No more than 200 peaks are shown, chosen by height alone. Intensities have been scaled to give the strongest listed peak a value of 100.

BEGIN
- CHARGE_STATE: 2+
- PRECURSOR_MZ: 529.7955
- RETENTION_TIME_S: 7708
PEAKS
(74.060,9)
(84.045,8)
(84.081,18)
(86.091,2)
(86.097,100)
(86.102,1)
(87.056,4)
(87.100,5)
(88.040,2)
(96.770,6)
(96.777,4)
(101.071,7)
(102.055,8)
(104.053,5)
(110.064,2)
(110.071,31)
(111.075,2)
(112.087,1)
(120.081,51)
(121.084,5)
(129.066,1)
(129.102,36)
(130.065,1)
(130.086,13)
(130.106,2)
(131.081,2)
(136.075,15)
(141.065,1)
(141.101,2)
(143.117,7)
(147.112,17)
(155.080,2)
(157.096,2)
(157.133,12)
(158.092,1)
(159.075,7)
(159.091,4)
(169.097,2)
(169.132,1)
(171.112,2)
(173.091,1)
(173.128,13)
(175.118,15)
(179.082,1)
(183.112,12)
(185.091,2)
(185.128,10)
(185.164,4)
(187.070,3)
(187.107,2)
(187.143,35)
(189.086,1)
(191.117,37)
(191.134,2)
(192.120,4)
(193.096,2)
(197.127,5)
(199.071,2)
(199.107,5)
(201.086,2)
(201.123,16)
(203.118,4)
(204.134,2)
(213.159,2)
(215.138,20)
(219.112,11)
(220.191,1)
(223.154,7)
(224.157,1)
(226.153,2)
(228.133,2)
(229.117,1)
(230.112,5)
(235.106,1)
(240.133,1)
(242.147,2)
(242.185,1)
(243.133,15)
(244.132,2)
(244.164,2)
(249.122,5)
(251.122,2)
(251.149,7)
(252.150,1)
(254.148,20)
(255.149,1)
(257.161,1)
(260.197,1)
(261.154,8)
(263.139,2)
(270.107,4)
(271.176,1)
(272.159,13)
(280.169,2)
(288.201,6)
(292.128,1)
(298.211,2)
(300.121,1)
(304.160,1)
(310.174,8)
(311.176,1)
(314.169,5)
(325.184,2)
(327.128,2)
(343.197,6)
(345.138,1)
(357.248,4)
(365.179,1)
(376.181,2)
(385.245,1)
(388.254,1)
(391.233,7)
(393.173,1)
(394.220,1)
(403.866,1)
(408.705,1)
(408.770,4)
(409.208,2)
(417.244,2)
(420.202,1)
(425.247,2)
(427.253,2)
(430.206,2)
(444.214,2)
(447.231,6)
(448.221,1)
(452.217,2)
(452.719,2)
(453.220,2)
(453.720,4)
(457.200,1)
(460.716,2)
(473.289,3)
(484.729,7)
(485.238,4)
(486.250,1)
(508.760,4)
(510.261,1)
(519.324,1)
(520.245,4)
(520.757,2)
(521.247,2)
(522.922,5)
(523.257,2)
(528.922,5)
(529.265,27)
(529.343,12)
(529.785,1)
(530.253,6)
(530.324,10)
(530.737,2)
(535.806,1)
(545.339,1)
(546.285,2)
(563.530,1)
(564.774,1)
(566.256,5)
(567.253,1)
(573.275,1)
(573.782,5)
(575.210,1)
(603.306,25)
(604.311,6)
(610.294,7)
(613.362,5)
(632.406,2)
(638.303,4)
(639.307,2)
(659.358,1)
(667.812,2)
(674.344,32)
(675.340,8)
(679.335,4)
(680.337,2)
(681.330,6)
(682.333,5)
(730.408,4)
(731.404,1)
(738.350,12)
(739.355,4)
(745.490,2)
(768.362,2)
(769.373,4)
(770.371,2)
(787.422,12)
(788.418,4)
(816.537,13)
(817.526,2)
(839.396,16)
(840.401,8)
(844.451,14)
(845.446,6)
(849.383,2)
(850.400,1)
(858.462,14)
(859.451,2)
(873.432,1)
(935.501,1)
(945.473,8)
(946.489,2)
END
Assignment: LSALAGELER (very high)
Modifications: none; Elemental formula: C45H79N13O16; Precursor mass error: -0.3 ppm; Matched intensity: 27%; Backbone bonds with an ion: 8 of 9; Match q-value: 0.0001
Peaks accounted for:
ion	m/z
Imm-E-H2O	84.045
Imm-L/I	86.097
Imm-L/I isotope	87.100
Imm-E	102.055
Imm-R-NH3	112.087
y1-NH3	158.092
a2	173.128
y1	175.118
b2-H2O	183.112
b2	201.123
internal-LAG	242.147
a3	244.164
b3-H2O	254.148
b3-H2O isotope	255.149
b3	272.159
y2	304.160
internal-SALA	343.197
a4	357.248
b4	385.245
y7 2+	394.220
y3	417.244
y4	546.285
y5	603.306
y5 isotope	604.311
y6	674.344
y7	787.422
y8	858.462
Probable second peptide in the scan: AFTGAYWNK [z=2] - y1 147.112, b2 219.112, y2 261.154, y3 447.231, y4 610.294, y5 681.330, y6 738.350, y7 839.396

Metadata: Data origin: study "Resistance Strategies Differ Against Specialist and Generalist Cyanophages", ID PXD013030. Recorded for this sample: organism: Synechococcus; treatment: cyanophage infection. The proteins had been digested by trypsin. Fragmentation was carried out by HCD, with Q Exactive as the instrument.